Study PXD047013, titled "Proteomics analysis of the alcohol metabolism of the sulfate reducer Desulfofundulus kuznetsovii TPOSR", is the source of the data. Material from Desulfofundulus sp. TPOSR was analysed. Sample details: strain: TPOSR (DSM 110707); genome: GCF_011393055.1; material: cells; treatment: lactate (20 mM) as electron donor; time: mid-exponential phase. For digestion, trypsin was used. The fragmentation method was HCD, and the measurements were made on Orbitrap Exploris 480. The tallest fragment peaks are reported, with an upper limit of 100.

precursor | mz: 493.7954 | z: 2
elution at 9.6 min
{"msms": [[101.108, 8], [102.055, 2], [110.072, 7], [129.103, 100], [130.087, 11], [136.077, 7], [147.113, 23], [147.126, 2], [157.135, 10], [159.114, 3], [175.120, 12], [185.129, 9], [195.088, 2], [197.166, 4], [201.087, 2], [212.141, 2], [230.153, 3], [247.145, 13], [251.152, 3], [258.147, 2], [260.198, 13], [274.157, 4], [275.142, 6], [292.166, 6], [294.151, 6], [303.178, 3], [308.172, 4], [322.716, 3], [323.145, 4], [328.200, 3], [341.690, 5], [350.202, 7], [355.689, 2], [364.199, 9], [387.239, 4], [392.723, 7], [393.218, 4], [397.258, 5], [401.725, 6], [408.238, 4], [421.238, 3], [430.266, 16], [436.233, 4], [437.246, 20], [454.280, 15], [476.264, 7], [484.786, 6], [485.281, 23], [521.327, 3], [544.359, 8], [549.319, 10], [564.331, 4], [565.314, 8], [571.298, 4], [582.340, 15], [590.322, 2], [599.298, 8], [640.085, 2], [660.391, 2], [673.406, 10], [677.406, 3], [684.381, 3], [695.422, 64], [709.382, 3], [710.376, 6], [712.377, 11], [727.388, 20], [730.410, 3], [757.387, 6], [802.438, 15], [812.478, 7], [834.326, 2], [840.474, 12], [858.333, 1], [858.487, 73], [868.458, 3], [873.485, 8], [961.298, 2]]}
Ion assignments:
- y(1) +K, 147.113
- y(2) +L, 260.198
- y(3) +H, 397.258
- y(4) +G, 454.280
- y(5) +Q, 582.340
- y(6) +L, 695.422
- y(7) +Y, 858.487
- b(2) +KY, 292.166
- b(6), 727.388
- b(6)^2, 364.199
- b(7) +L, 840.474
- y(1)-H2O, 129.103
- y(1)-NH3, 130.087
- y(5)-NH3, 565.314
- y(7)-NH3^2, 421.238
- b(2)-H2O, 274.157
- b(2)-NH3, 275.142
- b(3)-H2O, 387.239
- b(6)-H2O, 709.382
- b(6)-NH3^2, 355.689
- a(1), 101.108
- a(7), 812.478
- precursor-H2O^2, 484.786
- precursor-NH3^2, 485.281
- internal GH, 195.088
- internal HL, 251.152
- internal GHL, 308.172
- internal QGH, 323.145
- internal LQGH, 436.233
- imm. H, 110.072
- imm. Y, 136.077
Plausible peptides:
- KYLQGHLK (99%)
PTMs: none
Chemical formula: C46H75N13O11
Calculated monoisotopic mass: 985.5709 Da
Precursor mass error: +5.4 ppm
Cleavages seen: 7 of 7
Observed mass: 985.576 Da
Stretches of unproven order: none